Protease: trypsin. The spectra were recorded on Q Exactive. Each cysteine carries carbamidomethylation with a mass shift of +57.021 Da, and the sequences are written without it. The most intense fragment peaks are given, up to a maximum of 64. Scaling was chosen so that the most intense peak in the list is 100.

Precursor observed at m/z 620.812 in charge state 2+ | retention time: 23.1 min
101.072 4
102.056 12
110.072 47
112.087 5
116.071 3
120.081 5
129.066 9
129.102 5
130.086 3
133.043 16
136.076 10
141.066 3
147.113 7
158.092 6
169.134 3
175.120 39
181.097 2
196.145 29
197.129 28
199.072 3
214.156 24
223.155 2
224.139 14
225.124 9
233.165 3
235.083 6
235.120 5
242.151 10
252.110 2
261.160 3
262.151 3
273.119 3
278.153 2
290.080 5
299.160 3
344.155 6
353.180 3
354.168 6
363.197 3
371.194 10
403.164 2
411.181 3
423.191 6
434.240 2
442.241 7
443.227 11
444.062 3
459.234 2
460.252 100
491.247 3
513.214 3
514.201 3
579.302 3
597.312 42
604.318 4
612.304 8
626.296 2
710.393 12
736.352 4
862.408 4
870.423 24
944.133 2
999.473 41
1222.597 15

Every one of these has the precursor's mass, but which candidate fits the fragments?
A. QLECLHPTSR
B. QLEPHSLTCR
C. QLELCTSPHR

Answer: A, QLECLHPTSR.

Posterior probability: 0.99
Fragment matches:
175.120  y1
262.151  y2
363.197  y3
460.252  y4
597.312  y5
299.160  y5++
710.393  y6
870.423  y7
999.473  y8
242.151  b2
371.194  b3
158.092  y1-NH3
442.241  y4-H2O
443.227  y4-NH3
579.302  y5-H2O
224.139  b2-H2O
225.124  b2-NH3
353.180  b3-H2O
354.168  b3-NH3
513.214  b4-H2O
514.201  b4-NH3
626.296  b5-H2O
101.072  a1
214.156  a2
612.304  p-NH3++
235.120  int(HP)
290.080  int(EC)
403.164  int(LEC)
411.181  int(CLH)
102.056  immonium E
110.072  immonium H
112.087  immonium R-NH3
133.043  immonium C(cam)